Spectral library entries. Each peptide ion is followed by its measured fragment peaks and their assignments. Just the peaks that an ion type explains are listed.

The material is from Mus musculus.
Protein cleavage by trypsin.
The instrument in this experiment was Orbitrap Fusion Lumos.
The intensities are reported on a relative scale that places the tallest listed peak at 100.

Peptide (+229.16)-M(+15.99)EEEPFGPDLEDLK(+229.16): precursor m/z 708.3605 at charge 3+
    102.055 5 "imm. E"
    120.081 13 "imm. F"
    185.092 6 "internal PD-CO"
    213.087 37 "internal PD"
    217.133 12 "internal PF-CO"
    230.170 32 "tag ion"
    245.128 5 "internal PF"
    270.108 39 "internal GPD"
    302.150 8 "internal PFG"
    326.171 10 "internal PDL"
    358.161 5 "internal DLE"
    376.276 98 "y1"
    377.206 5 "b1"
    455.214 6 "internal PDLE"
    489.360 68 "y2"
    506.248 9 "b2"
    514.230 14 "internal PFGPD"
    529.800 10 "y7++"
    558.309 7 "y8++"
    570.240 6 "internal PDLED"
    571.292 14 "b3-CH4SO"
    604.387 81 "y3"
    635.291 20 "b3"
    700.335 45 "b4-CH4SO"
    702.362 5 "p-H2O+++"
    715.419 15 "y4-H2O"
    733.429 75 "y4"
    736.339 9 "a4"
    746.322 5 "b4-H2O"
    764.333 100 "b4"
    797.387 9 "b5-CH4SO"
    846.513 22 "y5"
    861.386 6 "b5"
    944.455 27 "b6-CH4SO"
    961.540 18 "y6"
    980.459 17 "a6"
    1001.477 25 "b7-CH4SO"
    1008.454 40 "b6"
    1058.592 13 "y7"
    1065.475 29 "b7"
    1115.613 11 "y8"
    1213.556 6 "b9-CH4SO"
    1277.555 8 "b9"
Posterior probability: 0.99

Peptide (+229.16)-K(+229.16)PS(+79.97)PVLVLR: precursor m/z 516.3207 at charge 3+
    175.119 19 "y1"
    230.170 58 "tag ion"
    294.217 37 "b1++"
    377.254 69 "b3-H3PO4++"
    475.315 8 "b5-H3PO4++"
    483.662 100 "p-H3PO4+++"
    500.355 8 "y4"
    531.857 12 "b6-H3PO4++"
    580.845 5 "b6++"
    581.391 7 "b7-H3PO4++"
    587.428 9 "b1"
    696.476 46 "y6"
    862.549 25 "y8-H3PO4"
Posterior probability: 0.99

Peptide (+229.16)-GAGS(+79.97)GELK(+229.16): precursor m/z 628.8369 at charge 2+
    230.170 9 "tag ion"
    287.192 1 "b1"
    330.234 1 "a2"
    358.229 2 "b2"
    376.276 7 "y1"
    415.250 1 "b3"
    484.272 4 "b4-H3PO4"
    489.360 3 "y2"
    579.848 100 "p-H3PO4++"
    619.831 3 "p-H2O++"
    670.336 2 "b6-H3PO4"
    675.424 4 "y4"
    783.420 1 "b7-H3PO4"
    801.467 1 "y6-H3PO4"
Posterior probability: 0.99